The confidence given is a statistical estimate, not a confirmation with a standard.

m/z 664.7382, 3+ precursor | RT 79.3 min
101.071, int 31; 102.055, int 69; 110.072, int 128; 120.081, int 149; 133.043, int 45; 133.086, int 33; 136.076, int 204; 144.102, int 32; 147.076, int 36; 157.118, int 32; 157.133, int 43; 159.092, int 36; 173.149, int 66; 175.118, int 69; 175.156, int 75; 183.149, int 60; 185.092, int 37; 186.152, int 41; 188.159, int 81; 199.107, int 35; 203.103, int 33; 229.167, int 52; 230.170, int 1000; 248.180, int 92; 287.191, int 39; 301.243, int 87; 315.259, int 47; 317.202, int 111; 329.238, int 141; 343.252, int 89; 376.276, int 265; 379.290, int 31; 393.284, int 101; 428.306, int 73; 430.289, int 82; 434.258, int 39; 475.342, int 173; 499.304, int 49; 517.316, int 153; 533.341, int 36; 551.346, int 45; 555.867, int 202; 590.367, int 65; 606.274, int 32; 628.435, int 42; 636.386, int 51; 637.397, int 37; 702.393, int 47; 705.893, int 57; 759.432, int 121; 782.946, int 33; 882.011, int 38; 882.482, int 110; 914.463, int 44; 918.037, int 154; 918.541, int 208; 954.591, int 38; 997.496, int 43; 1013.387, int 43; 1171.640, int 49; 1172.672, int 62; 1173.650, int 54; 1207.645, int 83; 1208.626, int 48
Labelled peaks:
| m/z | ion |
|---|---|
| 376.276 | y(1) +K[TMT6plex] |
| 475.342 | y(2) +V |
| 590.367 | y(3) +D |
| 882.482 | y(5) +YE |
| 997.496 | y(6) +D |
| 1207.645 | y(8) +PL |
| 782.946 | y(9)++ +K[TMT6plex] |
| 329.238 | b(1) +[TMT6plex]-V |
| 428.306 | b(2) +V |
| 393.284 | b(3)++ +K[TMT6plex] |
| 555.867 | b(6)++ +PLD |
| 637.397 | b(7)++ +Y |
| 759.432 | b(9)++ +ED |
| 301.243 | a(1) |
| 102.055 | imm E |
| 136.076 | imm Y |
| 230.170 | whole tag |
Peptide matches:
1. [TMT6plex]-VVK[TMT6plex]PLDYEDVK[TMT6plex] [very strong]
Modifications: a TMT 6/10/11-plex tag on the N-terminus, a TMT 6/10/11-plex tag on K3 and a TMT 6/10/11-plex tag on K11
Chemical formula: C84[13C]12H157N16[15N]3O25
Monoisotopic mass: 1991.1912 Da
Bonds covered: 9 of 10
Protein match: Desmoglein-1 (DSG1, A0A9L0QYD5)
Residues: 333-343
Taxon: Equus caballus
Measured neutral mass: 1991.193 Da
Order not fixed by the main ion series: P4-L5

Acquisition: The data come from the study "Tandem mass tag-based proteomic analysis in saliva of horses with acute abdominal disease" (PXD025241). The biological material was derived from Equus caballus. The digesting enzyme was trypsin. The measurements were made on Q Exactive Plus.